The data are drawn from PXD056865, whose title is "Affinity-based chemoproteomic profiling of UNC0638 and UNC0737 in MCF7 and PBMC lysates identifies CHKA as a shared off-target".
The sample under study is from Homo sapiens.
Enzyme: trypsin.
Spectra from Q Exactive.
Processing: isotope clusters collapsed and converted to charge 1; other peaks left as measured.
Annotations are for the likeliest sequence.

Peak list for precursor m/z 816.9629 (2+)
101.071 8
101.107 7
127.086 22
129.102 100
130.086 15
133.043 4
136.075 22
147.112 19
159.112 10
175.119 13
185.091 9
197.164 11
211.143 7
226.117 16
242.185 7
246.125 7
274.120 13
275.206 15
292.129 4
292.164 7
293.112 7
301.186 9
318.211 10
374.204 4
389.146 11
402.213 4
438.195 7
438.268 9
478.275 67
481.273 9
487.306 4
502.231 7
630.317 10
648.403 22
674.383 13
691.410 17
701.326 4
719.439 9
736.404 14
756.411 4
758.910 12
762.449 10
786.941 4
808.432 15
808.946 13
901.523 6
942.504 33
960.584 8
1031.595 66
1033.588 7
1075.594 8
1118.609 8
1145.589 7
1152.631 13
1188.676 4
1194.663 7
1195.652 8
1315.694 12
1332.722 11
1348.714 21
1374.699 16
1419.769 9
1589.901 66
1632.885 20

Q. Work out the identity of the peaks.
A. 147.112 y1; 318.211 y2; 481.273 y3; 691.410 y5; 762.449 y6; 1118.609 y9; 242.185 b2; 402.213 b3; 630.317 b5; 942.504 b8; 1152.631 b10; 1315.694 b11; 129.102 y1-H2O; 130.086 y1-NH3; 301.186 y2-NH3; 674.383 y5-NH3; 1374.699 y11-NH3; 101.107 a1; 808.432 p-NH3++; 374.204 int PLY; 389.146 int C[Carbamidomethyl]LD; 502.231 int IC[Carbamidomethyl]LD; 101.071 immonium Q; 133.043 immonium C(cam); 136.075 immonium Y

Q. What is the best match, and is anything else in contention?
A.
* KIC[Carbamidomethyl]LDLQAPLYK[Carbamyl]K - 0.90

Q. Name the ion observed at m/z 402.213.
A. The peak at m/z 402.213 is the ion b3, which here means the first 3 residues (KIC), charge 1+.

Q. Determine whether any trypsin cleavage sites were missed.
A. missed=1; after K1.

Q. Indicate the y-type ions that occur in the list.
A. y1, y2, y3, y5, y6 and y9.

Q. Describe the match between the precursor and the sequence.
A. Theoretical m/z = 816.9607, thus error = +2.7 ppm.